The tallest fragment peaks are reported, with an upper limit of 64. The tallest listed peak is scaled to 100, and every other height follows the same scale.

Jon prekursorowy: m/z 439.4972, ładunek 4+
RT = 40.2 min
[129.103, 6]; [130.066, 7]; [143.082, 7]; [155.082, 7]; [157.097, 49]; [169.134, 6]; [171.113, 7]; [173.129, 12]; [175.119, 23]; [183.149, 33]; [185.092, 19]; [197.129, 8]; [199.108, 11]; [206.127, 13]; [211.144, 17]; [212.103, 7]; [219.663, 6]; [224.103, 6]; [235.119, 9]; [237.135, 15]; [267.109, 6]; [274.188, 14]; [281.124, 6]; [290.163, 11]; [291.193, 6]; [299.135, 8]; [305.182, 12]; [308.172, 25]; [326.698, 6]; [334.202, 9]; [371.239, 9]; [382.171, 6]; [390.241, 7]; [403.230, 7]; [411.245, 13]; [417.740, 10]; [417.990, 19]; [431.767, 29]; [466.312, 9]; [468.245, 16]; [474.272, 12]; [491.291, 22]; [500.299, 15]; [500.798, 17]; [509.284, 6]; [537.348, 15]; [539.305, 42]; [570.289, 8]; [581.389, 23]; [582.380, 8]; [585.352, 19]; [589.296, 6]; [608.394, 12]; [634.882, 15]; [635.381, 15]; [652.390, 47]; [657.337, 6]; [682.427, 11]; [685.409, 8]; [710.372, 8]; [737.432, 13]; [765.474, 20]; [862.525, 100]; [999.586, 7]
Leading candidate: SPGGSTVAVHPLLGAHVR
Chance of being right: 0.99
Modified residues: none
Chemical formula: C77H127N25O22
Precursor error: +0.5 ppm
Share of listed intensity explained: 67%
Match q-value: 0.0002
Organism: Mycobacterium tuberculosis
Precursor neutral mass: 1753.960 Da
Order not shown by the fragments: A8-V9, G14-A15
Fragment annotation:
- 155.082: int PG
- 157.097: a2
- 171.113: int VA
- 175.119: y1
- 183.149: int PL-CO
- 185.092: b2
- 206.127: y3++
- 211.144: int PL
- 212.103: int PGG
- 224.103: b3-H2O
- 235.119: int HP
- 237.135: int VH
- 274.188: y2
- 281.124: b4-H2O
- 299.135: b4
- 308.172: int AVH
- 326.698: y6++
- 411.245: y3
- 417.740: y17++++
- 417.990: y17++++ isotope
- 431.767: y8++
- 500.299: y9++
- 500.798: y9++ isotope
- 539.305: y5
- 585.352: y11++
- 634.882: y12++
- 635.381: y12++ isotope
- 652.390: y6
- 685.409: y13++
- 765.474: y7
- 862.525: y8
- 999.586: y9

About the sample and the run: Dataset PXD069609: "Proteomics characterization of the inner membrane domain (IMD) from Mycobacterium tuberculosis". Origin (species): Mycobacterium tuberculosis TBR27. Sample conditions: material: inner membrane domain fraction; medium: Middlebrook 7H9 with OADC. The proteins had been digested by trypsin. Instrument of acquisition: Q Exactive.